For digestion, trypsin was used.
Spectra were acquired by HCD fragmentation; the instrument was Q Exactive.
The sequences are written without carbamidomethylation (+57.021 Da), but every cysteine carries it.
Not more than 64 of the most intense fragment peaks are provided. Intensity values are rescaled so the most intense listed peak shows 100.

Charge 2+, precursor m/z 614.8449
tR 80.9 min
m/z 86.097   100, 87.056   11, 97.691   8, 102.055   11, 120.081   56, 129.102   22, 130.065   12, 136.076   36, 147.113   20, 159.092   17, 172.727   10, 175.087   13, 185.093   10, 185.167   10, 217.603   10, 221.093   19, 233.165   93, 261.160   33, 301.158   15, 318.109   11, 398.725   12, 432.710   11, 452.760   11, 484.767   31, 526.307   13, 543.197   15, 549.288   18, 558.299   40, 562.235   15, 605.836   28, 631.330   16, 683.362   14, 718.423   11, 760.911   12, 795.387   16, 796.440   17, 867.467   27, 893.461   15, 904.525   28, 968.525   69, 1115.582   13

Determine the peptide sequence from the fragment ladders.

Precursor m/z 614.8449, charge 2+, neutral mass 1227.675 Da.

The y series is read from the C-terminus and starts from water plus a proton (19.018):
y1 147.113: +128.095 = K
y ion 683.362: +536.249 = an unassigned stretch
y ion 796.440: +113.078 = L/I
y ion 867.467: +71.027 = A
y ion 968.525: +101.058 = T
y ion 1115.582: +147.057 = F
Difference between MH+ and the last y ion: 113.10 = L/I

The steps fix LFTAL<536.249>K, where a mass stands for residues that they leave open. L = Leu or Ile.

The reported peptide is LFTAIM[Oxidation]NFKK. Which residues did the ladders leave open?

- M[Oxidation]NFK: calculated 536.242, observed 536.249
Whole peptide: calculated 1227.669 Da, measured 1227.675.

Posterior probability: 0.99
What each peak is: 86.097 (Imm-L/I), 87.056 (Imm-N), 120.081 (Imm-F), 129.102 (y1-H2O), 147.113 (y1), 233.165 (a2), 261.160 (b2), 398.725 (y6²⁺), 484.767 (y8²⁺), 549.288 (y9-H2O²⁺), 558.299 (y9²⁺), 605.836 (precursor-H2O²⁺), 683.362 (y5), 796.440 (y6), 867.467 (y7), 904.525 (y8-CH4SO), 968.525 (y8), 1115.582 (y9)